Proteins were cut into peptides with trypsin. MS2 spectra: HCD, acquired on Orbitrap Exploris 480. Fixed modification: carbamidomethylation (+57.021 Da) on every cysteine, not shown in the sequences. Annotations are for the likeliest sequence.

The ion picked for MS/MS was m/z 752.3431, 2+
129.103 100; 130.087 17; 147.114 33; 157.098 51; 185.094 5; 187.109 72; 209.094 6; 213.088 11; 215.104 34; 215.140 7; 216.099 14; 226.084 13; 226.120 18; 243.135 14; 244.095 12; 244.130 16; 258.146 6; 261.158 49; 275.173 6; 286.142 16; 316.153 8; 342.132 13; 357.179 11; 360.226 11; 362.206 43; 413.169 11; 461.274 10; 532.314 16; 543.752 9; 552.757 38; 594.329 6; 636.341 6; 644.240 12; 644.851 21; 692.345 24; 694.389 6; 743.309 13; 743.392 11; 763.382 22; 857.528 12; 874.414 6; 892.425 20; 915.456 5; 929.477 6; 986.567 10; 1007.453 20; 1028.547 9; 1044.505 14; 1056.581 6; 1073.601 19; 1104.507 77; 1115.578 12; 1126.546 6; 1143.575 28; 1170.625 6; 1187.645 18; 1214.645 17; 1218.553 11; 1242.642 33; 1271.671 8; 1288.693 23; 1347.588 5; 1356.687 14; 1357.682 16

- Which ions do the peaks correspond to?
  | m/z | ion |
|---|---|
| 147.114 | y1 +K |
| 275.173 | y2 +Q |
| 362.206 | y3 +S |
| 461.274 | y4 +V |
| 532.314 | y5 +A |
| 692.345 | y6 +C |
| 763.382 | y7 +A |
| 892.425 | y8 +E |
| 1007.453 | y9 +D |
| 1104.507 | y10 +P |
| 552.757 | y10^2 |
| 1218.553 | y11 +N |
| 1347.588 | y12 +E |
| 157.098 | b1 +(carb)-L |
| 286.142 | b2 +E |
| 130.087 | y1-17 |
| 874.414 | y8-18 |
| 543.752 | y10-18^2 |
| 129.103 | a1 |
| 258.146 | a2 |
| 185.094 | internal PD-28 |
| 187.109 | internal VS |
| 213.088 | internal PD |
| 216.099 | internal SQ |
| 226.084 | internal EN-18 |
| 244.095 | internal EN |
| 342.132 | internal PDE |
| 413.169 | internal PDEA |
| 644.240 | internal PDEACA |

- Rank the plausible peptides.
  (carb)-LENPDEACAVSQK, probability 90%

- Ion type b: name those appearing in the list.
  b1 and b2.